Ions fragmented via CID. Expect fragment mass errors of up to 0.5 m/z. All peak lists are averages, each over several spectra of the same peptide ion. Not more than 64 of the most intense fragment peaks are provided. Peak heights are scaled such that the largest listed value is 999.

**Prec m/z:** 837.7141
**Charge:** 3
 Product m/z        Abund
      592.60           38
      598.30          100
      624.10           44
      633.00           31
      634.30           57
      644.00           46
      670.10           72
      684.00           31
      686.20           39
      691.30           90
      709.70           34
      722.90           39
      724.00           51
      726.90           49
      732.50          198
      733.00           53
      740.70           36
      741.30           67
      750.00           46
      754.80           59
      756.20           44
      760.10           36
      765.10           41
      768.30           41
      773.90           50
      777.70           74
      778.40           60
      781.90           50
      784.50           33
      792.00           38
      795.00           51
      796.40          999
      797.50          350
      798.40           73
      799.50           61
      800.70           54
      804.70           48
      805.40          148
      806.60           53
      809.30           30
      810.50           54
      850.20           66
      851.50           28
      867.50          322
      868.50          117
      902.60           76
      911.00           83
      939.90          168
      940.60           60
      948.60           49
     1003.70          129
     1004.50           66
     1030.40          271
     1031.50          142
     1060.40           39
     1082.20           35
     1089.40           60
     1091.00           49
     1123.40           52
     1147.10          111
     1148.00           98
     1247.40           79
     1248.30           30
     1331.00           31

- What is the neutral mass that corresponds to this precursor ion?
  M = (m/z − 1.00728) × 3 = 2510.120 Da.

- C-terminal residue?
  Lysine (K)

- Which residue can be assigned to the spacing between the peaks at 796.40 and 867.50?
  They sit 71.10 apart, and that matches alanine (A) (residue mass 71.04).

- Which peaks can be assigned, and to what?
  y6 at 598.30 | b6 at 634.30 | b7 at 691.30 | b15-H2O++ at 732.50 | b15++ at 741.30 | y15++ at 754.80 | y8-H2O at 778.40 | y8 at 796.40 | y8 isotope at 797.50 | y16++ at 805.40 | y9 at 867.50 | y9 isotope at 868.50 | y18++ at 911.00 | y19++ at 939.90 | y20++ at 1003.70 | y10 at 1030.40 | y10 isotope at 1031.50 | b11 at 1060.40 | y23++ at 1147.10

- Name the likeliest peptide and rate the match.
  AFDGDKGPNTGGM[+15.9949]GC[+57.0215]YAPTPVASPK
Confidence: high, 99%

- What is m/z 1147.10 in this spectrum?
  Identity of m/z 1147.10: y23++ - the last 23 residues (DGDKGPNTGGMGCYAPTPVASPK), charge 2+.

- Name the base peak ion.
  The identity of the m/z 796.40 peak is y8: the last 8 residues (PTPVASPK), charge 1+.

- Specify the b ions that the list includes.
  b6, b7, b11 and b15.